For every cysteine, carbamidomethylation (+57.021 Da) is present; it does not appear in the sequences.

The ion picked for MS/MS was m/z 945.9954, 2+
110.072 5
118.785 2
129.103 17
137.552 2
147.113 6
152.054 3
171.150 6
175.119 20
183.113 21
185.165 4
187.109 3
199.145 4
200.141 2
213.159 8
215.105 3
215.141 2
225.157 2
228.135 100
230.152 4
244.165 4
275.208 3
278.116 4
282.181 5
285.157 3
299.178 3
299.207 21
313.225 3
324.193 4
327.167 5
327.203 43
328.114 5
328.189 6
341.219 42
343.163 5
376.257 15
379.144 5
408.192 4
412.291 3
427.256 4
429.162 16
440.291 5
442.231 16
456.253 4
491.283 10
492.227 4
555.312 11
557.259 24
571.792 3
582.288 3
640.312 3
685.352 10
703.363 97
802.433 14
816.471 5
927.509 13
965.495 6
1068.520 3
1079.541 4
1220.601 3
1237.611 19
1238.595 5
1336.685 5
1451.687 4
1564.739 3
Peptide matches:
1. GAVVIDVGTNYVPDDTKK - 99%
Mods: none; Elemental formula: C83H135N21O29; Monoisotopic mass: 1889.9735 Da; Bond coverage: 13 of 17; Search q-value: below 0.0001; From protein: C-1-tetrahydrofolate synthase, cytoplasmic (NCU03877, V5IKQ3); Species: Neurospora crassa; Order not shown by the fragments: G1-V3, G8-T9, P13-D14
What each peak is: 147.113 = y1, 275.208 = y2, 376.257 = y3, 491.283 = y4, 703.363 = y6, 802.433 = y7, 965.495 = y8, 1079.541 = y9, 1237.611 = y11, 1336.685 = y12, 1451.687 = y13, 228.135 = b3, 327.203 = b4, 440.291 = b5, 555.312 = b6, 129.103 = y1-18, 685.352 = y6-18, 582.288 = y10-17(2+), 200.141 = a3, 299.207 = a4, 412.291 = a5, 171.150 = int. VV-28, 185.165 = int. VI-28, 187.109 = int. DV-28, 199.145 = int. VV, 213.159 = int. VI, 215.105 = int. DV, 230.152 = int. TK, 278.116 = int. NY, 328.114 = int. PDD, 328.189 = int. VID, 427.256 = int. VVID, 429.162 = int. PDDT, 557.259 = int. PDDTK

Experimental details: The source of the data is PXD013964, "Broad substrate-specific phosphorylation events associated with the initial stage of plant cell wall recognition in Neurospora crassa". The sample was obtained from Neurospora crassa. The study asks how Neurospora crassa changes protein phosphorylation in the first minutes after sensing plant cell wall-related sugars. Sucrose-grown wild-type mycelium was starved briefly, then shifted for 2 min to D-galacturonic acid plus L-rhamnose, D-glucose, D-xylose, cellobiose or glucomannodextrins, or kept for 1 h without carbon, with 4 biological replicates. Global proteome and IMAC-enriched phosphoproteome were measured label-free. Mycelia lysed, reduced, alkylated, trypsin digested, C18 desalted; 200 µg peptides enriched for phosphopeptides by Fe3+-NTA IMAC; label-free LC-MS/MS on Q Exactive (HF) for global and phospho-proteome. Conditions of this sample: strain: FGSC 2489; genotype: wild type; medium: Vogel's salts, pre-grown on 2% sucrose; treatment: D-xylose; dose: 2 mM; time: 2 minute. Digestion enzyme: trypsin.